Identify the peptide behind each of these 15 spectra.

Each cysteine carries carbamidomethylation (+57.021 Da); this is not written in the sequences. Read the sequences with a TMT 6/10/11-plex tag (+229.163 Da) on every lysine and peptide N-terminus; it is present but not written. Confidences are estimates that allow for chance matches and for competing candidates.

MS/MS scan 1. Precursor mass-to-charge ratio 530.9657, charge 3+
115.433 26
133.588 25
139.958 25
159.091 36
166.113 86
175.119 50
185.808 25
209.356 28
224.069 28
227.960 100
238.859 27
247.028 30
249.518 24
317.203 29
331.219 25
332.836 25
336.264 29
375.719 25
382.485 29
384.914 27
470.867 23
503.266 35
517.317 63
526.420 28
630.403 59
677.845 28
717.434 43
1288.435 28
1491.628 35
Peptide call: SSLLSLWEDRR [99%]
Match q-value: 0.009
Annotation:
  175.119 y1
  331.219 y2
  166.113 y2(2+)
  317.203 b1
  517.317 b3
  630.403 b4
  717.434 b5
  159.091 imm(W)

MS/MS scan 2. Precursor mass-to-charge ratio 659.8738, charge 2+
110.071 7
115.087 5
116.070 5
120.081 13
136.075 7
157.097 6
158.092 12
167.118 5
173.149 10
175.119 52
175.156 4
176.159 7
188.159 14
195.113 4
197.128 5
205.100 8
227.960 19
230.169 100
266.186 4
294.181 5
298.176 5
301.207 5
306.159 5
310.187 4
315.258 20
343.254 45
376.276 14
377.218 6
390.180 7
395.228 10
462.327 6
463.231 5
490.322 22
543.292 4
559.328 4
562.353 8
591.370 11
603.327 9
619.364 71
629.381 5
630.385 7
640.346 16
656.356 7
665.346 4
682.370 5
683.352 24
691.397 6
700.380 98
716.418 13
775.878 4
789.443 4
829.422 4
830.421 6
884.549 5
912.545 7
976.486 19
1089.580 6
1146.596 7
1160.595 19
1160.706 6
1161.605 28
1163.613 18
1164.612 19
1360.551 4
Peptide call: LFEPPVTMR [99%]
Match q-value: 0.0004
Annotation:
  175.119 y1
  306.159 y2
  603.327 y5
  700.380 y6
  829.422 y7
  976.486 y8
  343.254 b1
  490.322 b2
  619.364 b3
  716.418 b4
  912.545 b6
  158.092 y1-17
  390.180 y3-17
  682.370 y6-18
  683.352 y6-17
  315.258 a1
  462.327 a2
  591.370 a3
  167.118 int PP-28
  195.113 int PP
  197.128 int PV
  294.181 int PPV
  298.176 int PVT
  395.228 int PPVT
  120.081 imm(F)
  230.169 whole tag

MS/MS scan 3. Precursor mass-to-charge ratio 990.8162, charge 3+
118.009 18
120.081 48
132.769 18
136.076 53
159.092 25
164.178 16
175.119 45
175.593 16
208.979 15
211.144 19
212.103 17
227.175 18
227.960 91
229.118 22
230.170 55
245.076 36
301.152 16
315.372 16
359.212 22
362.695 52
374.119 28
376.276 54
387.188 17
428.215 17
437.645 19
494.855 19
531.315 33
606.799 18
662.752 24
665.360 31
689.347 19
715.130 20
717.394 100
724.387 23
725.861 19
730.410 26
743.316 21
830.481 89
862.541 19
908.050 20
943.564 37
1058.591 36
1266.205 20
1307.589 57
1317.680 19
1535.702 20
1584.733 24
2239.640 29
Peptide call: GMLWLLDEEAIYPNSNDDTFLER [90%]
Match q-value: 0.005
Annotation:
  175.119 y1
  665.360 y5
  1307.589 y11
  531.315 b3
  717.394 b4
  830.481 b5
  943.564 b6
  1058.591 b7
  374.119 int DEE
  120.081 imm(F)
  136.076 imm(Y)
  159.092 imm(W)
  230.170 whole tag

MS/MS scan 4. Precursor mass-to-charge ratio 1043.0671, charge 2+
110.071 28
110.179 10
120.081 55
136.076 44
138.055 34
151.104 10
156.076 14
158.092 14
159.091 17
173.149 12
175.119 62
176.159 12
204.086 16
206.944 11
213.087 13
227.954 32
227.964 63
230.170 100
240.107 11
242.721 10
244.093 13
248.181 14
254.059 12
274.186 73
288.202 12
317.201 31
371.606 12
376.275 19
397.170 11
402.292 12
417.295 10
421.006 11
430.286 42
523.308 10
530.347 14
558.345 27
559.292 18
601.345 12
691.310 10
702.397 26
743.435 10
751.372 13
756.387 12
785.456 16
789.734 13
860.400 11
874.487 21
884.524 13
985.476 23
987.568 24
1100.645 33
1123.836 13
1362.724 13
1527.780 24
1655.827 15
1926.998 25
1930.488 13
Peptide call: SLQSGATLLFSSFNEVR [99%]
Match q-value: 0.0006
Annotation:
  175.119 y1
  274.186 y2
  751.372 y6
  985.476 y8
  1527.780 y14
  1655.827 y15
  317.201 b1
  430.286 b2
  558.345 b3
  702.397 b5
  874.487 b7
  987.568 b8
  1100.645 b9
  158.092 y1-17
  402.292 a2
  530.347 a3
  244.093 int NE
  120.081 imm(F)
  230.170 whole tag

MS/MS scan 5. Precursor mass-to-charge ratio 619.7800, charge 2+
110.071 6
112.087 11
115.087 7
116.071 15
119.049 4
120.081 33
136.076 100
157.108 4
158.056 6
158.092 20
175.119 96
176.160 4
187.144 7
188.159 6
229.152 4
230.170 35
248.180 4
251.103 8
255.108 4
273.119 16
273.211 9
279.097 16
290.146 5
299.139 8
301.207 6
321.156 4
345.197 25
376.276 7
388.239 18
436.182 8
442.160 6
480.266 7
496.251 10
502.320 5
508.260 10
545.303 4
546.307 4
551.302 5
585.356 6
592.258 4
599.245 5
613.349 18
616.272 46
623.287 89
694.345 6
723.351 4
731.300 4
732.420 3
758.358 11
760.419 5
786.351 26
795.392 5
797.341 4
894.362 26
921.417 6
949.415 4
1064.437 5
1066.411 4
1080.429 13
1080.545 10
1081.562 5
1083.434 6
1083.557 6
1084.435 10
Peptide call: DYDYYDR [99%]
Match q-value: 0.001
Annotation:
  175.119 y1
  290.146 y2
  616.272 y4
  731.300 y5
  894.362 y6
  345.197 b1
  508.260 b2
  623.287 b3
  786.351 b4
  949.415 b5
  1064.437 b6
  157.108 y1-18
  158.092 y1-17
  273.119 y2-17
  436.182 y3-17
  599.245 y4-17
  480.266 a2
  758.358 a4
  921.417 a5
  251.103 int YD-28
  279.097 int YD
  442.160 int YDY
  112.087 imm(R-17)
  136.076 imm(Y)
  230.170 whole tag

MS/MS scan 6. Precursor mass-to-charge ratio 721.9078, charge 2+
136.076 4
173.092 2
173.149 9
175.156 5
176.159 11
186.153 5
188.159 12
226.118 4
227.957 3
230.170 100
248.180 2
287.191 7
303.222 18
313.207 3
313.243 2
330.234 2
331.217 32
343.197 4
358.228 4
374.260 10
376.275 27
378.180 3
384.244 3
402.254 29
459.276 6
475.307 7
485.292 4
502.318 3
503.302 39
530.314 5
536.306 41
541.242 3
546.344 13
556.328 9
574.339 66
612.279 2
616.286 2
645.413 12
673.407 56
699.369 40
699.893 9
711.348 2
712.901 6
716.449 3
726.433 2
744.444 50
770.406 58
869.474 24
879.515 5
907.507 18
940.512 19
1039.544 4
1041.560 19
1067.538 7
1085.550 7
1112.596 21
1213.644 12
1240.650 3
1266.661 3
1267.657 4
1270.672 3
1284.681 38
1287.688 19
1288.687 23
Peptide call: TATAVAYCK [99%]
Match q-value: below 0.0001
Annotation:
  376.275 y1
  536.306 y2
  699.369 y3
  770.406 y4
  869.474 y5
  940.512 y6
  1041.560 y7
  1112.596 y8
  331.217 b1
  402.254 b2
  503.302 b3
  574.339 b4
  673.407 b5
  744.444 b6
  907.507 b7
  1067.538 b8
  384.244 b2-18
  485.292 b3-18
  556.328 b4-18
  726.433 b6-18
  303.222 a1
  374.260 a2
  475.307 a3
  546.344 a4
  645.413 a5
  716.449 a6
  879.515 a7
  1039.544 a8
  712.901 parent-18(2+)
  173.092 int AT
  343.197 int ATAV
  136.076 imm(Y)
  230.170 whole tag

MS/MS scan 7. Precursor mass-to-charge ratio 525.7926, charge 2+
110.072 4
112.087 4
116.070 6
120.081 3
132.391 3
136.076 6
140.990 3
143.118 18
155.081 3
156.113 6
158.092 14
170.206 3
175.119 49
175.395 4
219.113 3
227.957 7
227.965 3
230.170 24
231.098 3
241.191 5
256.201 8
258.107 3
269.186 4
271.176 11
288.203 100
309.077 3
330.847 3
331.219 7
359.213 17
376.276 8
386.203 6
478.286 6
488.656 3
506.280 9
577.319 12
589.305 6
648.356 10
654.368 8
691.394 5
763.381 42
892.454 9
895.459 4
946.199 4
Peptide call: EFAADLR [98%]
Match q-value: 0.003
Annotation:
  175.119 y1
  288.203 y2
  359.213 b1
  506.280 b2
  577.319 b3
  648.356 b4
  763.381 b5
  158.092 y1-17
  271.176 y2-17
  386.203 y3-17
  331.219 a1
  478.286 a2
  219.113 int FA
  258.107 int AAD
  112.087 imm(R-17)
  120.081 imm(F)
  230.170 whole tag

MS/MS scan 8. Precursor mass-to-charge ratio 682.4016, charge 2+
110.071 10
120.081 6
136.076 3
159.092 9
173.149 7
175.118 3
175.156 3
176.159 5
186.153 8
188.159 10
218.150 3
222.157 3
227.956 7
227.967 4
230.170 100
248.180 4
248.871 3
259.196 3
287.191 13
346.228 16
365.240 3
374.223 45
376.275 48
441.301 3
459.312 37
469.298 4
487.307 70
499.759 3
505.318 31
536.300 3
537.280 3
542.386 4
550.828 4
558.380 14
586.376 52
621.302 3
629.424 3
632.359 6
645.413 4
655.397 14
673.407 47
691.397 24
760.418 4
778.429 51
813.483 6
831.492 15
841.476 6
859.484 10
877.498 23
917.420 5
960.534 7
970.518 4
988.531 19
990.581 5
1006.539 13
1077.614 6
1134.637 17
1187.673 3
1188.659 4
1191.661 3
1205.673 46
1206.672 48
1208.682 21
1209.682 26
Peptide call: GSIVSWEK [99%]
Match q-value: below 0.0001
Annotation:
  376.275 y1
  505.318 y2
  691.397 y3
  778.429 y4
  877.498 y5
  990.581 y6
  1077.614 y7
  287.191 b1
  374.223 b2
  487.307 b3
  586.376 b4
  673.407 b5
  859.484 b6
  988.531 b7
  760.418 y4-18
  469.298 b3-18
  655.397 b5-18
  841.476 b6-18
  970.518 b7-18
  259.196 a1
  346.228 a2
  459.312 a3
  558.380 a4
  645.413 a5
  831.492 a6
  960.534 a7
  159.092 imm(W)
  230.170 whole tag

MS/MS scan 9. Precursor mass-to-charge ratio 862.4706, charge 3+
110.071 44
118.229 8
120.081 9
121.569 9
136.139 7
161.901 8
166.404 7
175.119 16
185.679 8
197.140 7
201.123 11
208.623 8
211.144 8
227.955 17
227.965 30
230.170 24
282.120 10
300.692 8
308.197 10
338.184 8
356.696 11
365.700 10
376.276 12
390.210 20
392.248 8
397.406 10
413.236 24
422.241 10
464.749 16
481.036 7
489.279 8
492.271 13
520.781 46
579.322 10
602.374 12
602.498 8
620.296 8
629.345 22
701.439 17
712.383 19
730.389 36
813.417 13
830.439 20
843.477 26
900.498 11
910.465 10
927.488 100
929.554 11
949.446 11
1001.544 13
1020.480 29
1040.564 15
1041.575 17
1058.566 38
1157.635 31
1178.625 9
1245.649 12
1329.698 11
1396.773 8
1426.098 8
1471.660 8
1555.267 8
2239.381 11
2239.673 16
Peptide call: DGNLTLGTGVVTSTLPPLTESQR [99%]
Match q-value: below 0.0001
Annotation:
  175.119 y1
  390.210 y3
  620.296 y5
  830.439 y7
  927.488 y8
  1040.564 y9
  1329.698 y12
  629.345 b4
  730.389 b5
  843.477 b6
  900.498 b7
  1001.544 b8
  1058.566 b9
  1157.635 b10
  910.465 y8-17
  712.383 b5-18
  201.123 int VT
  211.144 int LP
  308.197 int LPP
  230.170 whole tag
  1041.575 y9 M+1

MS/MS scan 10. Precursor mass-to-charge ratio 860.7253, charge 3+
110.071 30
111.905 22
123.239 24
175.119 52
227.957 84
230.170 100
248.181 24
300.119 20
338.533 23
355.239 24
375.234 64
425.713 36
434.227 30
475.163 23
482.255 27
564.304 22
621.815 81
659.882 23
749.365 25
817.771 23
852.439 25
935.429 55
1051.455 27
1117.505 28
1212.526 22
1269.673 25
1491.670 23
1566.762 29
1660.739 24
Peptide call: SCRPHLFDCQDGECVDLSR [90%]
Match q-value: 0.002
Annotation:
  175.119 y1
  375.234 y3
  749.365 y6
  935.429 y8
  434.227 b5(2+)
  564.304 b7(2+)
  621.815 b8(2+)
  425.713 b5-17(2+)
  482.255 b6-17(2+)
  110.071 imm(H)
  230.170 whole tag

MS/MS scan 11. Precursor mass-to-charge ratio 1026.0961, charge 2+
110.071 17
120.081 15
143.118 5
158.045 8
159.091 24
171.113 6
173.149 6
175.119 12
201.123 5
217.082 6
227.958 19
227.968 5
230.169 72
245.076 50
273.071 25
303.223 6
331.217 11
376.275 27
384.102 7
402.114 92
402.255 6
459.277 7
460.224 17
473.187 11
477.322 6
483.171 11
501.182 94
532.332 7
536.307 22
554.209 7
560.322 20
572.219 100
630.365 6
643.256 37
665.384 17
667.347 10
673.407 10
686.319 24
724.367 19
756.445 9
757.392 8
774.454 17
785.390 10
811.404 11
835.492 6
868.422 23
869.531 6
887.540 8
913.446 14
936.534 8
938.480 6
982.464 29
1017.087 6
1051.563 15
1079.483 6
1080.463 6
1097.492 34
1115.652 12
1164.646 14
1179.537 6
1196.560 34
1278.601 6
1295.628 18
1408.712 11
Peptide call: TAGTLTIIDTGIGMTK [99%]
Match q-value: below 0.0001
Annotation:
  376.275 y1
  477.322 y2
  665.384 y4
  835.492 y6
  936.534 y7
  1051.563 y8
  1164.646 y9
  331.217 b1
  402.255 b2
  459.277 b3
  560.322 b4
  673.407 b5
  774.454 b6
  887.540 b7
  1115.652 b9
  630.365 y10-18(2+)
  756.445 b6-18
  869.531 b7-18
  303.223 a1
  532.332 a4
  1017.087 parent-18(2+)
  230.169 whole tag

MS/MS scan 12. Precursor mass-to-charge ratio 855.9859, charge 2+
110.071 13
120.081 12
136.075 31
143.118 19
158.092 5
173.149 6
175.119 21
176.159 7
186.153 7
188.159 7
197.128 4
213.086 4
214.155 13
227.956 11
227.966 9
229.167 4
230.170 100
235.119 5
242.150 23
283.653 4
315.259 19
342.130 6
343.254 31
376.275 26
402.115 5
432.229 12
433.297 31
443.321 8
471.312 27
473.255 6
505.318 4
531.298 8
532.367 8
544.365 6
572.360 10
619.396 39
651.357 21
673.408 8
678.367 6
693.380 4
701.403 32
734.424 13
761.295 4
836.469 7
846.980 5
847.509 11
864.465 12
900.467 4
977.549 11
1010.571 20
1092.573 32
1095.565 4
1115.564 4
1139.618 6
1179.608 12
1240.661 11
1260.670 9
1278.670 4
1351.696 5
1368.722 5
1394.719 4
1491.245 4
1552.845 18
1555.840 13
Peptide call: LQTEYLDSVGK [99%]
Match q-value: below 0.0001
Annotation:
  376.275 y1
  433.297 y2
  532.367 y3
  619.396 y4
  734.424 y5
  847.509 y6
  1010.571 y7
  1139.618 y8
  1240.661 y9
  1368.722 y10
  343.254 b1
  471.312 b2
  572.360 b3
  701.403 b4
  864.465 b5
  977.549 b6
  1092.573 b7
  1179.608 b8
  1278.670 b9
  1351.696 y10-17
  1260.670 b9-18
  315.259 a1
  443.321 a2
  544.365 a3
  673.408 a4
  836.469 a5
  846.980 parent-18(2+)
  136.075 imm(Y)
  230.170 whole tag

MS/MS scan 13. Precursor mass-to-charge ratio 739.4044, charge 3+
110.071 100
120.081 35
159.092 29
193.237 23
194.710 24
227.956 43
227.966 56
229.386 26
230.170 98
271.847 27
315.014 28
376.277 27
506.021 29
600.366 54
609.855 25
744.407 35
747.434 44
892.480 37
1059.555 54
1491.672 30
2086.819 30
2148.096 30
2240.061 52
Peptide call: GLEQSLSDPEAIFSHK [90%]
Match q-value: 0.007
Annotation:
  376.277 y1
  600.366 y3
  747.434 y4
  744.407 b5
  1059.555 b8
  110.071 imm(H)
  120.081 imm(F)
  230.170 whole tag

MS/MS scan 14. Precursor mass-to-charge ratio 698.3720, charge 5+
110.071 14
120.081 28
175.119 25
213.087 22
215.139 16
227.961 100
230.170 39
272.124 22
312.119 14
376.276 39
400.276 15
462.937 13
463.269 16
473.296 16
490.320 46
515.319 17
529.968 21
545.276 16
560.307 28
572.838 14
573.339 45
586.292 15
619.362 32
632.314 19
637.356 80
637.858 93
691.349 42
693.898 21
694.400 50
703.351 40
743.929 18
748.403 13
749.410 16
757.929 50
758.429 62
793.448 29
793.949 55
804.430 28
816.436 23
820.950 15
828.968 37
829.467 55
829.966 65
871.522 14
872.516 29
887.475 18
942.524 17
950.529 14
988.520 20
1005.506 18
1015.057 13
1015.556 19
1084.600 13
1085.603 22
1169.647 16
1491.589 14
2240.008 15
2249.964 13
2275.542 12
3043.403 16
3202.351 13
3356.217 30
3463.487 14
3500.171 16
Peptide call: LEAEKDELQAALEEAEAALEQEENK [99%]
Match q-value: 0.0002
Annotation:
  376.276 y1
  490.320 y2
  619.362 y3
  748.403 y4
  1005.506 y6
  515.319 b5(2+)
  572.838 b6(2+)
  637.356 b7(2+)
  693.898 b8(2+)
  757.929 b9(2+)
  793.448 b10(2+)
  828.968 b11(2+)
  473.296 y2-17
  749.410 b9-17(2+)
  272.124 int AEA
  230.170 whole tag
  637.858 b7(2+) M+1
  758.429 b9(2+) M+1
  793.949 b10(2+) M+1
  829.467 b11(2+) M+1
  829.966 b11(2+) M+2

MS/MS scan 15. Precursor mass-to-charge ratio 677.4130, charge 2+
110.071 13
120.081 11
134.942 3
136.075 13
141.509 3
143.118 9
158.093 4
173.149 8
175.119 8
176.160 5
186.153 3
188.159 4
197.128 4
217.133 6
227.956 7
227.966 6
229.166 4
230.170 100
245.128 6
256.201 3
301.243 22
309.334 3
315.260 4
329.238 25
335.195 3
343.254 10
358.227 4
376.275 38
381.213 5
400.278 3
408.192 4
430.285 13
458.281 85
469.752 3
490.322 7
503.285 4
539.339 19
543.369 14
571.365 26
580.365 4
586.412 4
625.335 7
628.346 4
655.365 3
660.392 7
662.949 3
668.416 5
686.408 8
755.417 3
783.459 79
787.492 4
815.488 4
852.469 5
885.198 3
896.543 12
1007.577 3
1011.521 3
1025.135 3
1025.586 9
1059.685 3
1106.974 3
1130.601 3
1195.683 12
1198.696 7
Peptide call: VEIPFYK [99%]
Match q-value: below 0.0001
Annotation:
  376.275 y1
  539.339 y2
  686.408 y3
  783.459 y4
  896.543 y5
  1025.586 y6
  329.238 b1
  458.281 b2
  571.365 b3
  668.416 b4
  815.488 b5
  1007.577 y6-18
  301.243 a1
  430.285 a2
  543.369 a3
  787.492 a5
  217.133 int PF-28
  245.128 int PF
  408.192 int PFY
  120.081 imm(F)
  136.075 imm(Y)
  230.170 whole tag

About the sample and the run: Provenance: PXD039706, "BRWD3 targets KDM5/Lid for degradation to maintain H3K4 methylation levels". Sample organism: Drosophila melanogaster. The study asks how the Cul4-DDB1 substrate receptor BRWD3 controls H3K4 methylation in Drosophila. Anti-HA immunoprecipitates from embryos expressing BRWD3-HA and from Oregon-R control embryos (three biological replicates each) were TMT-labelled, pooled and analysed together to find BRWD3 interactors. Experimental condition: material: embryos; time: 18-24 h after egg laying; extract: anti-HA immunoprecipitation; mixed conditions: BRWD3-HA IP and Oregon-R control IP, 3 replicates each. The digestion used trypsin. Spectra were acquired by HCD fragmentation; the instrument was Orbitrap Fusion.